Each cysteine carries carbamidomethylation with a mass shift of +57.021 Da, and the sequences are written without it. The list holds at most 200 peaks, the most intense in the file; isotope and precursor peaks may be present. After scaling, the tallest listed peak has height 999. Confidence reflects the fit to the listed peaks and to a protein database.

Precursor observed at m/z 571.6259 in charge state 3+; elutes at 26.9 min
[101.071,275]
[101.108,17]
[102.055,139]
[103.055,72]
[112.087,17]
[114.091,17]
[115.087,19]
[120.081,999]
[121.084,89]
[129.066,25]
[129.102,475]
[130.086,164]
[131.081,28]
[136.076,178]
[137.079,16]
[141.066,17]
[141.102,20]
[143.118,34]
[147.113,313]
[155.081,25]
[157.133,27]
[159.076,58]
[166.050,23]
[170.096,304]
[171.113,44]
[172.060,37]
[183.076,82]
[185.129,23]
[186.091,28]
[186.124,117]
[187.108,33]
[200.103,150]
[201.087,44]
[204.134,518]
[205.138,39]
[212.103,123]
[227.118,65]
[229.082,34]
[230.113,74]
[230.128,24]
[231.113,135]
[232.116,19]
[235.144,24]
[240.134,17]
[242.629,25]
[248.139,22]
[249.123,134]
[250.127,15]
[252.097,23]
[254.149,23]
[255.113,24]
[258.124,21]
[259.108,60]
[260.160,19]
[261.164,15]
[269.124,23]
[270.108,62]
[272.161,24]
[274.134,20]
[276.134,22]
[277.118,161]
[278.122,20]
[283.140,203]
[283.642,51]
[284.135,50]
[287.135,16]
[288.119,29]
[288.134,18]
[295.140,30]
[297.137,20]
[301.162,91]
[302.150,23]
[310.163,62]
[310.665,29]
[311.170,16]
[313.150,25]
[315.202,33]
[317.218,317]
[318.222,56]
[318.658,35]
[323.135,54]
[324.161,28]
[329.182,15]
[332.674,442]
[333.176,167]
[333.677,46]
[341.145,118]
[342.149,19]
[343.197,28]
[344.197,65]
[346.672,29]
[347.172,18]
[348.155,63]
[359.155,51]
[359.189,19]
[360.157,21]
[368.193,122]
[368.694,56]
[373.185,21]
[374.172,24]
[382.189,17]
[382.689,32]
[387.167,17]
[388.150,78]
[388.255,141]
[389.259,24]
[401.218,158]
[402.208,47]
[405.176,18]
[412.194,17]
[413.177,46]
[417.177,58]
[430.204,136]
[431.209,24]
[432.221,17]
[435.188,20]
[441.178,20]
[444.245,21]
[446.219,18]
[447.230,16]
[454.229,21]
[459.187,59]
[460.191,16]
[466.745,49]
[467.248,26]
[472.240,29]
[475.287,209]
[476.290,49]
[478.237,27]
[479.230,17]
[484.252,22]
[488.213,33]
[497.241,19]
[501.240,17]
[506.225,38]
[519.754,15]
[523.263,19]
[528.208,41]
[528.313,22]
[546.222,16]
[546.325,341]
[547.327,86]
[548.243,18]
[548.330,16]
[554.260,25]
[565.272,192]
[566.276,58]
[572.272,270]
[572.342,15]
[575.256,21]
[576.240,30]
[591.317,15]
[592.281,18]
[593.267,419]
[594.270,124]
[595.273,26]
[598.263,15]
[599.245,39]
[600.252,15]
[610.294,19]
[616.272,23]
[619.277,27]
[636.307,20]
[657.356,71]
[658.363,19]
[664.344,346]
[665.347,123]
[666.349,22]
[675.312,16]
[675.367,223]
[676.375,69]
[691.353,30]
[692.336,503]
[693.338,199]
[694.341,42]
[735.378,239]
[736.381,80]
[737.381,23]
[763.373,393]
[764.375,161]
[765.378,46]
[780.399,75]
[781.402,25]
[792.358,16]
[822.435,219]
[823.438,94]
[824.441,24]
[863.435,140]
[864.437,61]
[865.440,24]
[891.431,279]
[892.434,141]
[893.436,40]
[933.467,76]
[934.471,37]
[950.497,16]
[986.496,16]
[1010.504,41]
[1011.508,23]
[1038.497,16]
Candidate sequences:
- SGREYVAQFEASALGK, very strong
Modified residues: none | Theoretical neutral mass: 1711.8529 Da | Bond coverage: 13 of 15 | Source protein: Apolipoprotein A-I (APOA1, A0A9L0RR06) | Residues: 48-63 | Protein's organism: Equus caballus | Cleavage: one end was not made by the enzyme
Ion assignments: 147.11 is y(1), 204.13 is y(2), 317.22 is y(3), 388.26 is y(4), 475.29 is y(5), 546.33 is y(6), 675.37 is y(7), 822.44 is y(8), 950.50 is y(9), 301.16 is b(3), 430.20 is b(4), 593.27 is b(5), 297.14 is b(5)^2, 692.34 is b(6), 346.67 is b(6)^2, 763.37 is b(7), 382.19 is b(7)^2, 891.43 is b(8), 446.22 is b(8)^2, 1038.50 is b(9), 519.75 is b(9)^2, 129.10 is y(1)-H2O, 130.09 is y(1)-NH3, 186.12 is y(2)-H2O, 187.11 is y(2)-NH3, 528.31 is y(6)-H2O, 657.36 is y(7)-H2O, 329.18 is y(7)-H2O^2, 933.47 is y(9)-NH3, 466.75 is y(9)-H2O^2, 284.14 is b(3)-NH3, 412.19 is b(4)-H2O, 413.18 is b(4)-NH3, 575.26 is b(5)-H2O, 576.24 is b(5)-NH3, 288.13 is b(5)-H2O^2, 675.31 is b(6)-NH3, 373.19 is b(7)-H2O^2, 402.21 is a(4), 565.27 is a(5), 664.34 is a(6), 735.38 is a(7), 863.44 is a(8), 1010.50 is a(9), 131.08 is AS-CO internal, 141.07 is AS-H2O internal, 143.12 is VA-CO internal, 157.13 is AL-CO internal, 159.08 is AS internal, 171.11 is VA internal, 183.08 is EA-H2O internal, 185.13 is AL internal, 200.10 is AQ internal, 201.09 is EA internal, 212.10 is ASA-H2O internal, 230.11 is ASA internal, 248.14 is QF-CO internal, 249.12 is FE-CO internal, 254.15 is SAL-H2O internal, 259.11 is FE-H2O internal, 270.11 is EAS-H2O internal, 272.16 is SAL internal, 276.13 is QF internal, 277.12 is FE internal, 288.12 is EAS internal, 343.20 is ASAL internal, 347.17 is AQF internal, 348.16 is FEA internal, 359.16 is EASA internal, 387.17 is QFE-H2O internal, 405.18 is QFE internal, 435.19 is FEAS internal, 101.07 is immonium Q, 101.11 is immonium K, 102.06 is immonium E, 112.09 is immonium R-NH3, 120.08 is immonium F, 136.08 is immonium Y, 121.08 is immonium F+i, 137.08 is immonium Y+i, 205.14 is y(2)+i, 250.13 is FE-CO internal+i, 278.12 is FE internal+i, 318.22 is y(3)+i, 360.16 is EASA internal+i, 389.26 is y(4)+i, 431.21 is b(4)+i, 467.25 is y(9)-H2O^2+i, 476.29 is y(5)+i, 547.33 is y(6)+i, 548.33 is y(6)+2i, 566.28 is a(5)+i, 594.27 is b(5)+i, 595.27 is b(5)+2i, 658.36 is y(7)-H2O+i, 665.35 is a(6)+i, 666.35 is a(6)+2i, 676.38 is y(7)+i, 693.34 is b(6)+i, 694.34 is b(6)+2i, 736.38 is a(7)+i, 737.38 is a(7)+2i, 764.38 is b(7)+i, 765.38 is b(7)+2i, 823.44 is y(8)+i, 824.44 is y(8)+2i, 864.44 is a(8)+i, 865.44 is a(8)+2i, 892.43 is b(8)+i, 893.44 is b(8)+2i, 934.47 is y(9)-NH3+i, 1011.51 is a(9)+i

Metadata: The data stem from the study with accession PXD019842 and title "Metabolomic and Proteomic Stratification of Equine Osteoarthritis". organism=Equus caballus. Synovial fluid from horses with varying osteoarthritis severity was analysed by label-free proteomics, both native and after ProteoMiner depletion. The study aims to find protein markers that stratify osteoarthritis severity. Sample conditions: material: synovial fluid; extract: ProteoMiner depleted. The enzyme used for digestion was trypsin. Source instrument: Q Exactive.